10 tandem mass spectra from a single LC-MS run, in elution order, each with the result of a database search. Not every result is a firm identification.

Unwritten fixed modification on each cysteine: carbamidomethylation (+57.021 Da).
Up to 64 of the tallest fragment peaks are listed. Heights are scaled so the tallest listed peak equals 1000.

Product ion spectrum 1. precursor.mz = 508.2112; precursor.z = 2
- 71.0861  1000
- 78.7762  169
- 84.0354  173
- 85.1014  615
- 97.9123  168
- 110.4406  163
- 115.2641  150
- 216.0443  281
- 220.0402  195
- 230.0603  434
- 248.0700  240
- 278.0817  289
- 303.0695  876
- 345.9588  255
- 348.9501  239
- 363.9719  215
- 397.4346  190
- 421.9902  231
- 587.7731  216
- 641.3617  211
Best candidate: no confident match

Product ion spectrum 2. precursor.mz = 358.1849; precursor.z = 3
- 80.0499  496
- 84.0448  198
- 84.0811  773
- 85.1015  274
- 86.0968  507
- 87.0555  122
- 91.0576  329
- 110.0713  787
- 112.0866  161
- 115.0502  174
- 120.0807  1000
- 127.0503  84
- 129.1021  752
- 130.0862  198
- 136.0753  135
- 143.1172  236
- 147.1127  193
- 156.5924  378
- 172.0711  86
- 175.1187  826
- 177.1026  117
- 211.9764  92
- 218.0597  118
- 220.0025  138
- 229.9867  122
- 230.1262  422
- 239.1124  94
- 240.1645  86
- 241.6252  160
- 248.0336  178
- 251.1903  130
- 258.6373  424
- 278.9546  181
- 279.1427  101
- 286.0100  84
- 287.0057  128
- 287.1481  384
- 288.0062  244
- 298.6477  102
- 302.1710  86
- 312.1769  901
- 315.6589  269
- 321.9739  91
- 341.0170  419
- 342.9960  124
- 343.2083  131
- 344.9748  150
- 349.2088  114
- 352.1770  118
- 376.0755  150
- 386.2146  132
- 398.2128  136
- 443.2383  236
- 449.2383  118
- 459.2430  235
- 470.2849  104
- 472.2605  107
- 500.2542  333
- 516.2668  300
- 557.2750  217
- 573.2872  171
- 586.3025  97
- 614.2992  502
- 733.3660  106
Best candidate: no peptide assigned

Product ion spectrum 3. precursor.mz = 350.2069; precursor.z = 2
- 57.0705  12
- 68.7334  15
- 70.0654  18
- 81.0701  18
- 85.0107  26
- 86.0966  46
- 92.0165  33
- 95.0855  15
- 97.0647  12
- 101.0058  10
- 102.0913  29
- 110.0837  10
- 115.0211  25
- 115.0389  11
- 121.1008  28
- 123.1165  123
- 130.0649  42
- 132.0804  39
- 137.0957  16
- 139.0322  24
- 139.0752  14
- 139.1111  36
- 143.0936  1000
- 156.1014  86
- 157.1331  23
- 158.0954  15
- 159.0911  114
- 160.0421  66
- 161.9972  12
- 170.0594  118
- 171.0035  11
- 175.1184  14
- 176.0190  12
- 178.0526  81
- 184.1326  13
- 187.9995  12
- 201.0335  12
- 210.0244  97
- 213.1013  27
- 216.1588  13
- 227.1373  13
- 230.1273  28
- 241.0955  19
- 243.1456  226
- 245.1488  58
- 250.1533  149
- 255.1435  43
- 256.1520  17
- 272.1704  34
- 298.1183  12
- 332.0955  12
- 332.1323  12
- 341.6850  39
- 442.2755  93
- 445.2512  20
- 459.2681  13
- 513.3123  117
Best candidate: unassigned

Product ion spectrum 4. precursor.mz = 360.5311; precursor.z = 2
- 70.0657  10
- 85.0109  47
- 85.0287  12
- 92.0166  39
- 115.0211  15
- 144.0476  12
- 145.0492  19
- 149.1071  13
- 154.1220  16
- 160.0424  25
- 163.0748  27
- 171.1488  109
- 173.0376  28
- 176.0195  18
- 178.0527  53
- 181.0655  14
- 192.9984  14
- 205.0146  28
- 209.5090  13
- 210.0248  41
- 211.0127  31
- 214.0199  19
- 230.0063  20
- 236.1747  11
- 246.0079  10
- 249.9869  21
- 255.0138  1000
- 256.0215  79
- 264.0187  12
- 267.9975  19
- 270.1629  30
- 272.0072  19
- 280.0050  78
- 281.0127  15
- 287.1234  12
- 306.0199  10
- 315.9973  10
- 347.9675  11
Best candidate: no peptide assigned

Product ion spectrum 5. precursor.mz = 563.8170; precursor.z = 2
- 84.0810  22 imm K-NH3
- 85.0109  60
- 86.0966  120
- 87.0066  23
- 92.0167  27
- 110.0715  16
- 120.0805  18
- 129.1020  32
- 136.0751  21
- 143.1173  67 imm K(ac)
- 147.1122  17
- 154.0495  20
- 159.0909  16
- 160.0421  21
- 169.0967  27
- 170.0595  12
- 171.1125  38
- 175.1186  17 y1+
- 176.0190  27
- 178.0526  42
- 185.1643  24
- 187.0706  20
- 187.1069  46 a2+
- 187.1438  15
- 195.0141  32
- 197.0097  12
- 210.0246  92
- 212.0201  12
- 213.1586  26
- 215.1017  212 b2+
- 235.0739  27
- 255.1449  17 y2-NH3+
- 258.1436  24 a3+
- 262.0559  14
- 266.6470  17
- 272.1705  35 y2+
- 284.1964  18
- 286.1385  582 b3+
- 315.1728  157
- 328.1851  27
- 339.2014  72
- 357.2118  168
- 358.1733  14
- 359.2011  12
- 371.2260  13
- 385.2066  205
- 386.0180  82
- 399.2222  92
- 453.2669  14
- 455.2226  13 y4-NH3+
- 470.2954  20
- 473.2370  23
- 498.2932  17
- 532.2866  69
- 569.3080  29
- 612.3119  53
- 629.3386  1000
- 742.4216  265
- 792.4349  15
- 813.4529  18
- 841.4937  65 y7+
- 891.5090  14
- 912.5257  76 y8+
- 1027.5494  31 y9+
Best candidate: VDAKAK[Acetyl]EAPR, 15%; else VDAK[Acetyl]AKEAPR, 10%
These differ only in where the modification sits.

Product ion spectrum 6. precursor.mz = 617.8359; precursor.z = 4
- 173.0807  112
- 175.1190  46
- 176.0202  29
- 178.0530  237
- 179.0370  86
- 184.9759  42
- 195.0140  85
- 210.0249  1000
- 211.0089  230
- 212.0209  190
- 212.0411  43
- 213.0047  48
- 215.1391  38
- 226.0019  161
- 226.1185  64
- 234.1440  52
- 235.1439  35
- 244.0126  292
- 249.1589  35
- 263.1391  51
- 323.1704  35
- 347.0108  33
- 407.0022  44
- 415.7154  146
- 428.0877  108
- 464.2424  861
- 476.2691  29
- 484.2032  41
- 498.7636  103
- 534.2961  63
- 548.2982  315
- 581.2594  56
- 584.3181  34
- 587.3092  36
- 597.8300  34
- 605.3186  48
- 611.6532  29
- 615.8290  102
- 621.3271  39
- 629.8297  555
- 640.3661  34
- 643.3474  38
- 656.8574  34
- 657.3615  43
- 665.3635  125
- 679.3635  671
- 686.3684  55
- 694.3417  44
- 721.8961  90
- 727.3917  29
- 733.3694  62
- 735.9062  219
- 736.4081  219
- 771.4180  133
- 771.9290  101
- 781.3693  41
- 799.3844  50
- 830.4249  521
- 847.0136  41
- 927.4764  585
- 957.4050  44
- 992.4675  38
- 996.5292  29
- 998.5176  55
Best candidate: unknown

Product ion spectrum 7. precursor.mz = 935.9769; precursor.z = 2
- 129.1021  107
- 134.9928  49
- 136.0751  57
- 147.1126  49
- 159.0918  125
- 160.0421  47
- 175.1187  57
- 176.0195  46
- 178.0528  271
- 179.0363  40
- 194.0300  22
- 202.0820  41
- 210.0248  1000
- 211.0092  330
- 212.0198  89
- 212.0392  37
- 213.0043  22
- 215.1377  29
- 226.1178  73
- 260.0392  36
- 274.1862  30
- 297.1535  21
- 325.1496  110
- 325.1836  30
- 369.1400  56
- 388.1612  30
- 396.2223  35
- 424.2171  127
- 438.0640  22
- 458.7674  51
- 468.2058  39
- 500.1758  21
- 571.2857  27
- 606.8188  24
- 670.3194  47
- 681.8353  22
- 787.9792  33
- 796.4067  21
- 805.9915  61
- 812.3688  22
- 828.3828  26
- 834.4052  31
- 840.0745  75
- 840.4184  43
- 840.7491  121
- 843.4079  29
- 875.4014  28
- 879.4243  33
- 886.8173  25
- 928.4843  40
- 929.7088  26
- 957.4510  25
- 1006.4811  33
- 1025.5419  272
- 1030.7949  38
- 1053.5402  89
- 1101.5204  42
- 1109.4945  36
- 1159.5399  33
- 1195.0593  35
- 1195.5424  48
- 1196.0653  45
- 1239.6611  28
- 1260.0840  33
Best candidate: unknown

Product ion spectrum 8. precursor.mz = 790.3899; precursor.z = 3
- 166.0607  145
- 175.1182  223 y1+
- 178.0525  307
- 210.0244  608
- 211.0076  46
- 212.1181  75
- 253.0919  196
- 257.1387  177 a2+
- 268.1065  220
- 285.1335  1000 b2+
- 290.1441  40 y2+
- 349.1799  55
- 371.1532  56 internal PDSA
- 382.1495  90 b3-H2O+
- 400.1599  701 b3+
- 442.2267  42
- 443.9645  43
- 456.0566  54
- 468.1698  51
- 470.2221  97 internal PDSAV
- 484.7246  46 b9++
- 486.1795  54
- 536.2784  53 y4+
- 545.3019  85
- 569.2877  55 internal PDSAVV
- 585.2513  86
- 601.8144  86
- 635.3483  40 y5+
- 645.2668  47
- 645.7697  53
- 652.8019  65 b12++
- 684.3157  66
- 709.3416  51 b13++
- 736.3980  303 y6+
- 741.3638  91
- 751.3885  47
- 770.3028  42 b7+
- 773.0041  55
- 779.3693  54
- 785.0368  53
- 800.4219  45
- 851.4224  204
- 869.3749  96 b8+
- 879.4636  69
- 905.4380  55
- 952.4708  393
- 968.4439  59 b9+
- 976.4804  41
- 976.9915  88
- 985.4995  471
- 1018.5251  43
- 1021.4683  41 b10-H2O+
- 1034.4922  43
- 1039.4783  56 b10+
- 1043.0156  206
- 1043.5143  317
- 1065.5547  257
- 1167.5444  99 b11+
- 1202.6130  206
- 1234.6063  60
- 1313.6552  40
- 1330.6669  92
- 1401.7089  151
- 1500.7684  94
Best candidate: FHDPDSAVVAQHLTNTVFVDR selected as M+1, 90%

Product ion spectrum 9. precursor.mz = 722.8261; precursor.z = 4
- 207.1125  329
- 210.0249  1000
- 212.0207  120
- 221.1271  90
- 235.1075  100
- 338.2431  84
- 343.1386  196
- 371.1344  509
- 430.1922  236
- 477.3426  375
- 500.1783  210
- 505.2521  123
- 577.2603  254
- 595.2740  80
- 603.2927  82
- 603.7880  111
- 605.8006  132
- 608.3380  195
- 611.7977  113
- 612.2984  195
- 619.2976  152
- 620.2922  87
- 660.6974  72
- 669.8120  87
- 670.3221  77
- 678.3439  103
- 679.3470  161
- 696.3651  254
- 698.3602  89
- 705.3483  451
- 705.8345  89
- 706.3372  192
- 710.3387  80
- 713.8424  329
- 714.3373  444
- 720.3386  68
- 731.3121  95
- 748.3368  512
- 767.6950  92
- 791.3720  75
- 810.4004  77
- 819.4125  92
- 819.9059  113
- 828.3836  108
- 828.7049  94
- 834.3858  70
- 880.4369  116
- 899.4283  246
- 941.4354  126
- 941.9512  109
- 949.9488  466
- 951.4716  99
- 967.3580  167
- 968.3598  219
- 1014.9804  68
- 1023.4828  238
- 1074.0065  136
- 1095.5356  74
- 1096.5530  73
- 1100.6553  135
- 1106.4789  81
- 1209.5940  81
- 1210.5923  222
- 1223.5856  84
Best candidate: no reliable match

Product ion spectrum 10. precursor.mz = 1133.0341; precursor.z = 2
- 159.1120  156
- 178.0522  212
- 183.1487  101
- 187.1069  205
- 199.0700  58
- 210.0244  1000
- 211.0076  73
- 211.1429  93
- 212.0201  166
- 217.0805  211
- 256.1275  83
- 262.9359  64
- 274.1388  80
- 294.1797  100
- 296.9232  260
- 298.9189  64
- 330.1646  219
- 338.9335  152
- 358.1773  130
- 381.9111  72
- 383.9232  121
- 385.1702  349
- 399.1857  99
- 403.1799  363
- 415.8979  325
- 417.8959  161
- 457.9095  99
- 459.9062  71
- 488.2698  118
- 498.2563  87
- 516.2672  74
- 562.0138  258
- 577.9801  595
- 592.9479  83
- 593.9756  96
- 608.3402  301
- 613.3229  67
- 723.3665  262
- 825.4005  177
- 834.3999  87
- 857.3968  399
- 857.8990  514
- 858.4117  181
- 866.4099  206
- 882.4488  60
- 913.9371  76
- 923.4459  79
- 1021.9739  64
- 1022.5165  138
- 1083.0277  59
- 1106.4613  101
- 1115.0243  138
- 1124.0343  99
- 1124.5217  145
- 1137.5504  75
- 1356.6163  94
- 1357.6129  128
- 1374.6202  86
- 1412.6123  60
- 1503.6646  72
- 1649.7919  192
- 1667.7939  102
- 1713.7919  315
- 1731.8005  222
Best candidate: unidentified

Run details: Species in the dataset: Homo sapiens and Mus musculus. The digestion used trypsin. Source instrument: Q Exactive.